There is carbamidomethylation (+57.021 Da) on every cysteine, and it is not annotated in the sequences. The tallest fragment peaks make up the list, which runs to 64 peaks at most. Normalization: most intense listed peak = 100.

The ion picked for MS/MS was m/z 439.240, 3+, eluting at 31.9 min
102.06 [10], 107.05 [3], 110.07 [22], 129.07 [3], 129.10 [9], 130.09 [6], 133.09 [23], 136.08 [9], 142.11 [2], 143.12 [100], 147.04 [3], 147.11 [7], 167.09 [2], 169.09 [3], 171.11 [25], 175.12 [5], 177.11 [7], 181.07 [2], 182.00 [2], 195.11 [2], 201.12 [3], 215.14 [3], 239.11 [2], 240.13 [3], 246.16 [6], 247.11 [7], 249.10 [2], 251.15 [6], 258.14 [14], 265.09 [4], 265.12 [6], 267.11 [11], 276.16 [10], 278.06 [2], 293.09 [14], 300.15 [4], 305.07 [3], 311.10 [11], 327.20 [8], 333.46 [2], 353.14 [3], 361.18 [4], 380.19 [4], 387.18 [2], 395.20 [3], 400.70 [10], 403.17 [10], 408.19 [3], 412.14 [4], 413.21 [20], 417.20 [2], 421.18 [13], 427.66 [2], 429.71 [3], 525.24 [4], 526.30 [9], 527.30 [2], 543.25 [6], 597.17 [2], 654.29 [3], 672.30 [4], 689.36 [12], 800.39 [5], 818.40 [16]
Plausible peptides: {"GAAKGLEYLHEK": "99%"}
Modified residues: none; Chemical formula: C59H94N16O18; Backbone bonds with an ion: 7 of 11
Fragment ions: 147.11 y(1), 276.16 y(2), 413.21 y(3), 526.30 y(4), 689.36 y(5), 818.40 y(6), 129.07 b(2), 129.10 y(1)-18, 130.09 y(1)-17, 258.14 y(2)-18, 395.20 y(3)-18, 800.39 y(6)-18, 400.70 y(6)-18(2+), 300.15 GLE internal, 380.19 LHE internal, 543.25 EYLH internal, 102.06 Imm-E, 110.07 Imm-H, 136.08 Imm-Y

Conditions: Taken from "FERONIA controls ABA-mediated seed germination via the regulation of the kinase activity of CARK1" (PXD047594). The sample was taken from Arabidopsis thaliana. The study asks how the receptor-like kinase FERONIA controls ABA-mediated seed germination through the cytoplasmic kinase CARK1. The single deposited run is an LC-MS/MS analysis of CARK1 protein pulled down by immunoprecipitation, used to map the residues that FER phosphorylates. Sample details: material: immunoprecipitated protein; extract: immunoprecipitation, tryptic digest. Cleavage enzyme: trypsin. The instrument in this experiment was Q Exactive HF; ions were fragmented by HCD.